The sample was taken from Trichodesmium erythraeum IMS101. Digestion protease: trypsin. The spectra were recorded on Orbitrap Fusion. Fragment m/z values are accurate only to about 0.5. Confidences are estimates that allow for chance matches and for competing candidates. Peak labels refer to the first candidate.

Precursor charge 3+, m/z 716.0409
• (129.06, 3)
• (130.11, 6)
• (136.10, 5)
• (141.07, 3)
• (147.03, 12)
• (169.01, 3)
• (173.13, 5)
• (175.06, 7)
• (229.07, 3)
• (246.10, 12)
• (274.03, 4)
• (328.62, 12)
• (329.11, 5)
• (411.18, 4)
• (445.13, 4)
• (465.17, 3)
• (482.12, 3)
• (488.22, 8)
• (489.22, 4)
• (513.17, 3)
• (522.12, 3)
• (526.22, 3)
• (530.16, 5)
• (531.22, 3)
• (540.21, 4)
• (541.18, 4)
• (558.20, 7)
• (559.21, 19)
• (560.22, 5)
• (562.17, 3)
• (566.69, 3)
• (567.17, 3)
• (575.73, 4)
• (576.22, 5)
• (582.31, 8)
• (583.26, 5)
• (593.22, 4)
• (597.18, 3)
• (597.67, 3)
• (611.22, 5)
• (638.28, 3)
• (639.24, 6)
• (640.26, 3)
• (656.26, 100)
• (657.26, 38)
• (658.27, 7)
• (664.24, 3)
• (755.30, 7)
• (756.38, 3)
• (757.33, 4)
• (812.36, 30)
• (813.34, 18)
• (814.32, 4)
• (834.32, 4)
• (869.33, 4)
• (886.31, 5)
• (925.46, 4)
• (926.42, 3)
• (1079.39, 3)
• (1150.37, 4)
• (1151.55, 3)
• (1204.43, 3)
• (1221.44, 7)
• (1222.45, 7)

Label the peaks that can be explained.
mz,ion
175.06,y1
246.10,y2
488.22,y5
559.21,y6
656.26,y7
328.62,y7(2+)
755.30,y8
812.36,y9
925.46,y10
274.03,b2
445.13,b4
558.20,b5
1079.39,b9
575.73,b10(2+)
1221.44,b11
611.22,b11(2+)
229.07,y2-NH3
638.28,y7-H2O
639.24,y7-NH3
136.10,imm Y
560.22,y6 M+1
640.26,y7-NH3 M+1
657.26,y7 M+1
756.38,y8 M+1
813.34,y9 M+1
926.42,y10 M+1

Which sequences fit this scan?
C[Carbamidomethyl]LNGLKETYAALGVPAGNAAR
Conf.: high